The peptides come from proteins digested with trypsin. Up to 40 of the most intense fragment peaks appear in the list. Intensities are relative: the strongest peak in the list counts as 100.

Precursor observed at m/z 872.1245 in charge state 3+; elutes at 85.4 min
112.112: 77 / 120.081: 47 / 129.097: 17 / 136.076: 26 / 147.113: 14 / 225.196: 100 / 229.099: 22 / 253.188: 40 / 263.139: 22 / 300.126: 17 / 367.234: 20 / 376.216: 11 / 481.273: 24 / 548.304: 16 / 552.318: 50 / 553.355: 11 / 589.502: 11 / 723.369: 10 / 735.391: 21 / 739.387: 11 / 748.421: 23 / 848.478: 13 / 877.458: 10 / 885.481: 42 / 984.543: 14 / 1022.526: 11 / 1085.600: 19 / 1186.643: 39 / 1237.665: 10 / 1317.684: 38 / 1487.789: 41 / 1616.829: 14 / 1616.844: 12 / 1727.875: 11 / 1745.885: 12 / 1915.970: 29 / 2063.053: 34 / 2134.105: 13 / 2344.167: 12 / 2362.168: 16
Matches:
1. (+26)-IINNAFGIEEGLMTTVHSITATQK	very likely
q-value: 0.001
Residues the ladder does not order: I1-I2, G7-I8, G11-L12, S18-I19, T20-A21, T22-Q23
Peak assignments: 112.112 [a1]; 120.081 [immonium F]; 147.113 [y1]; 225.196 [a2]; 253.188 [b2]; 367.234 [b3]; 376.216 [y3]; 481.273 [b4]; 548.304 [y5]; 552.318 [b5]; 735.391 [y14-H2O^2]; 739.387 [b7-NH3]; 748.421 [y7]; 885.481 [y8]; 984.543 [y9]; 1085.600 [y10]; 1186.643 [y11]; 1317.684 [y12]; 1487.789 [y14]; 1616.829 [y15]; 1727.875 [y16-H2O]; 1745.885 [y16]; 1915.970 [y18]; 2063.053 [y19]; 2134.105 [y20]; 2344.167 [y22-H2O]; 2362.168 [y22]